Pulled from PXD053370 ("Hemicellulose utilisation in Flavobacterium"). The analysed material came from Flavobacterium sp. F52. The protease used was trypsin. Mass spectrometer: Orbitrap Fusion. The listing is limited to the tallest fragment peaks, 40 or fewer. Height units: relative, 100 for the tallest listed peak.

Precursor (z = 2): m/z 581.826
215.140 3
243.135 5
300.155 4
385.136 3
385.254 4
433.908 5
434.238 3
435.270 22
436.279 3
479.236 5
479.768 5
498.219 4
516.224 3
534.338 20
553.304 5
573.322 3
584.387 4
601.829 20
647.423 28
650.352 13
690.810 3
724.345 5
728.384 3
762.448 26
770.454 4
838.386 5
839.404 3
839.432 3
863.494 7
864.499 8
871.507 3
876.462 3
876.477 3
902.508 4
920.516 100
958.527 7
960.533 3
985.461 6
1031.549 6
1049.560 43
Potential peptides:
1. IEGTDLVFLR | 0.99
Elemental formula: C53H87N13O16
Theoretical neutral mass: 1161.6394 Da
Matched intensity: 68%
Neutral mass: 1161.637 Da
Order not shown by the fragments: F8-R10
Ions assigned:
215.140  a2
243.135  b2
300.155  b3
435.270  y3
498.219  b5-H2O
516.224  b5
534.338  y4
647.423  y5
728.384  b7
762.448  y6
863.494  y7
902.508  y8-H2O
920.516  y8
1031.549  y9-H2O
1049.560  y9